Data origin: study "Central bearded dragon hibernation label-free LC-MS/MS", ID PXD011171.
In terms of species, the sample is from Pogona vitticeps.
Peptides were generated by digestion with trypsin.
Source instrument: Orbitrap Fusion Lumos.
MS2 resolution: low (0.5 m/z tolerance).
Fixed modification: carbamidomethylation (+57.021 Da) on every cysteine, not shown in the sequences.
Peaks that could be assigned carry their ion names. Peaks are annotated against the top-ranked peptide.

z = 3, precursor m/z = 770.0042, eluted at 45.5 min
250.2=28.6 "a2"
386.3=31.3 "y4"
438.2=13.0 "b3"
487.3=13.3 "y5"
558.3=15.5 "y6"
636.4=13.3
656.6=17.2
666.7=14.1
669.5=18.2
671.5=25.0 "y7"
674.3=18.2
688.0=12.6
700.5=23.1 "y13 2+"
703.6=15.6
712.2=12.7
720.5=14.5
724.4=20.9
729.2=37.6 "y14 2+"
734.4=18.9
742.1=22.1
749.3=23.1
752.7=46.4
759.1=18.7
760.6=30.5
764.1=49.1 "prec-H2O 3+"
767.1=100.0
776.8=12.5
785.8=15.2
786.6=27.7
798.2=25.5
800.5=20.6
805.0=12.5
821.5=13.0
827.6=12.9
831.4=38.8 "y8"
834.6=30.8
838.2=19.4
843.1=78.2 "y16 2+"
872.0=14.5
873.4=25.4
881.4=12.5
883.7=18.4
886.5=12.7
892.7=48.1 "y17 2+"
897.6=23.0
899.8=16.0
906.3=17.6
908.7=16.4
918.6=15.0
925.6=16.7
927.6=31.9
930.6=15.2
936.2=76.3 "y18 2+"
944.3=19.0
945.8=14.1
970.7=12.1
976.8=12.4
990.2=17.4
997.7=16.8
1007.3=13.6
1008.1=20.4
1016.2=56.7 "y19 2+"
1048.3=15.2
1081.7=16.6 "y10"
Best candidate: NYCSVNNGGCTHLCLATPGGR [99%]
PTMs: only the fixed ones
Molecular formula: C92H146N32O32S3
Theoretical neutral mass: 2306.9943 Da
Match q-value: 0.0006
From protein: Nidogen-1 (NID1, A0A6J0T6Z0)
Protein positions: 1201-1221
Order not shown by the fragments: N1-Y2, G9-T11, H12-L13, P18-R21